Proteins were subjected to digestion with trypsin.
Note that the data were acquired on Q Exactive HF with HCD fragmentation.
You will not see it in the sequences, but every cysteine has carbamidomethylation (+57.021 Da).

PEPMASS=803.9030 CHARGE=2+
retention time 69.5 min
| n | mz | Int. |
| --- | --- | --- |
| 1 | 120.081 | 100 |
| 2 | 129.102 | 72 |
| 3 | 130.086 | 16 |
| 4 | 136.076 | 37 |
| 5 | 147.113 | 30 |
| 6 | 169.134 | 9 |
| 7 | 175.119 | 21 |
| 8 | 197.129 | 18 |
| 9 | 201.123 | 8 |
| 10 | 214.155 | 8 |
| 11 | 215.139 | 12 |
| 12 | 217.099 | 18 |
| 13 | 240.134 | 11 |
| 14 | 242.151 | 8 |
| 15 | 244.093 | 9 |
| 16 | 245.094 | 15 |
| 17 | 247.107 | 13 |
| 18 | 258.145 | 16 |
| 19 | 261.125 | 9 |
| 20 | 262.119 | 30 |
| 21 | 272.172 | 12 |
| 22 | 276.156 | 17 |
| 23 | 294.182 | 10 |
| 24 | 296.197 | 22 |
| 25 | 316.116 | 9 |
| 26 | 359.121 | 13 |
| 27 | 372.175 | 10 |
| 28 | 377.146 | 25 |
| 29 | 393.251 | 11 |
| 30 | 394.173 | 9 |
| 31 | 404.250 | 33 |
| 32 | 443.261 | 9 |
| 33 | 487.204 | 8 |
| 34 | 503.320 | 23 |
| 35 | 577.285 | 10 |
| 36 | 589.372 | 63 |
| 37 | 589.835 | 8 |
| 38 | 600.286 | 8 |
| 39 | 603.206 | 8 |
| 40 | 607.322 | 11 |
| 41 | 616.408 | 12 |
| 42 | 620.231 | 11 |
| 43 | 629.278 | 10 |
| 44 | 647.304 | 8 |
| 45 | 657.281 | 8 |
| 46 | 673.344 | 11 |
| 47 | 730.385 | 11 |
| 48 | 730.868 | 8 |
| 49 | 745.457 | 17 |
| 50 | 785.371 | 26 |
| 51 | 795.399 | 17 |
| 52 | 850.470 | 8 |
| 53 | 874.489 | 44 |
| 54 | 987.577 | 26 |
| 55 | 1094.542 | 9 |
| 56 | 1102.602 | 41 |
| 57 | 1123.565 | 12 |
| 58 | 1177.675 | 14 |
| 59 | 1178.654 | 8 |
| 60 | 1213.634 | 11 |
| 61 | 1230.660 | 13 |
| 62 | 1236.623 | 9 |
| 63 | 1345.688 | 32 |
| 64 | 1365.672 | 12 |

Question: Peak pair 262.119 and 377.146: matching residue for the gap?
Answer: With a residue mass of 115.027, aspartate (D) matches the gap of 115.027.

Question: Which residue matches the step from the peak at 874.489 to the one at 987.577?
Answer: A difference of 113.088 is observed; it matches leucine or isoleucine (L/I), residue mass 113.084.

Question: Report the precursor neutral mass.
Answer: 1605.791 Da, calculated as (m/z − 1.00728) × 2.

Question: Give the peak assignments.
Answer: 147.113 -> y_1 +K; 276.156 -> y_2 +E; 404.250 -> y_3 +K; 503.320 -> y_4 +V; 616.408 -> y_5 +I; 874.489 -> y_7 +EE; 987.577 -> y_8 +I; 1102.602 -> y_9 +D; 1230.660 -> y_10 +Q; 1345.688 -> y_11 +D; 673.344 -> y_11(2+); 262.119 -> b_2 +FN; 377.146 -> b_3 +D; 620.231 -> b_5 +QD; 129.102 -> y_1-18; 130.086 -> y_1-17; 258.145 -> y_2-18; 1213.634 -> y_10-17; 607.322 -> y_10-17(2+); 245.094 -> b_2-17; 603.206 -> b_5-17; 244.093 -> internal DQ; 359.121 -> internal DQD; 372.175 -> internal IEE; 487.204 -> internal DIEE; 120.081 -> imm. F

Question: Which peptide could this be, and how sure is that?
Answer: FNDQDIEEIVKEK
Probability correct: 0.99
Not ruled out: none found

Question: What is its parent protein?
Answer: RNA polymerase-associated protein RTF1 homolog (RTF1, Q92541), residues 487 to 499.

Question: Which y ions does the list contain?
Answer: y1, y2, y3, y4, y5, y7, y8, y9, y10 and y11.

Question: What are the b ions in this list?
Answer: b2, b3 and b5.